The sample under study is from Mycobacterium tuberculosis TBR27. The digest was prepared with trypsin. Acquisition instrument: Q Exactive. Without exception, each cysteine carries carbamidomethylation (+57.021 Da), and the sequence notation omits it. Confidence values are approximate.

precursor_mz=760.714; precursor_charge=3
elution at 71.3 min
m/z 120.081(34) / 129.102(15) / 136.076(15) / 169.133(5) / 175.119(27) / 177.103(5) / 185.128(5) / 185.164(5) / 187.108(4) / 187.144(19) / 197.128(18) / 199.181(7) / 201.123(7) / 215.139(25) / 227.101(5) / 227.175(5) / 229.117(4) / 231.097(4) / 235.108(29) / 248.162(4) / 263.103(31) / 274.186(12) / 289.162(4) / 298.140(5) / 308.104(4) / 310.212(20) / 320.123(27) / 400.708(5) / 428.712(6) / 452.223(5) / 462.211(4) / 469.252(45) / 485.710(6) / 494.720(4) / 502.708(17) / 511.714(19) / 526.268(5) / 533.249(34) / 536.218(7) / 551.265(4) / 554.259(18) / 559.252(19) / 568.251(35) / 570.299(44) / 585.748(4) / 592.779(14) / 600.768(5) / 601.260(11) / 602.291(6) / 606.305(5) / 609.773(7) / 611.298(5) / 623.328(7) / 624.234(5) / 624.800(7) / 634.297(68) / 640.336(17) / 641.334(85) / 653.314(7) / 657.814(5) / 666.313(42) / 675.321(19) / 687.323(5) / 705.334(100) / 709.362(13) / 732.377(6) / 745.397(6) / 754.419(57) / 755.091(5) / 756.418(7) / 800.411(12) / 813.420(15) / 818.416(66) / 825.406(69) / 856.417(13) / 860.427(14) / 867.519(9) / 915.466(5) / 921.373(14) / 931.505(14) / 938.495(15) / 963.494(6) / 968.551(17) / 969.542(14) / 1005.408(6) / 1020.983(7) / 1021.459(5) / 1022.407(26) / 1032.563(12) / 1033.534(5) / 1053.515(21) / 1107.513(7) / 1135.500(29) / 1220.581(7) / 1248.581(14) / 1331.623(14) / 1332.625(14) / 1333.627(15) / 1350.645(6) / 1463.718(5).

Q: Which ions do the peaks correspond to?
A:
  120.08 F immonium
  175.12 y1
  185.13 internal IA
  187.14 internal TL-CO
  197.13 internal TL-H2O
  199.18 internal LL-CO
  215.14 internal TL
  227.10 internal PE
  227.18 internal LL
  289.16 y3
  298.14 internal PEA
  308.10 b2
  400.71 y8-H2O^2
  469.25 y5-CH4SO
  502.71 b8-H2O^2
  511.71 b8^2
  533.25 y5
  559.25 b9-H2O^2
  568.25 b9^2
  570.30 y6-CH4SO
  624.23 b4
  624.80 b10^2
  634.30 y6
  641.33 y7-CH4SO
  666.31 b11-H2O^2
  675.32 b11^2
  687.32 y7-H2O
  705.33 y7
  754.42 y8-CH4SO
  800.41 y8-H2O
  818.42 y8
  921.37 b7
  931.51 y9
  968.55 y10-CH4SO
  969.54 y10-CH4SO iso1
  1005.41 b8-NH3
  1022.41 b8
  1032.56 y10
  1053.52 b19^2
  1107.51 a9
  1135.50 b9
  1220.58 a10
  1248.58 b10
  1331.62 b11-H2O
  1332.63 b11-NH3
  1333.63 b11-NH3 iso1

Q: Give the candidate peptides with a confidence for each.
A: FCCRPEATLLTLIATPM[Oxidation]GGR
Conf.: 99%
Not ruled out: -

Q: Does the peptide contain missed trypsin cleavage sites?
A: No missed sites.

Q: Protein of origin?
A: Metallophosphoesterase (A4S10_03849, A0A045H961), residues 284 to 303; number of other genes with the same peptide: 3.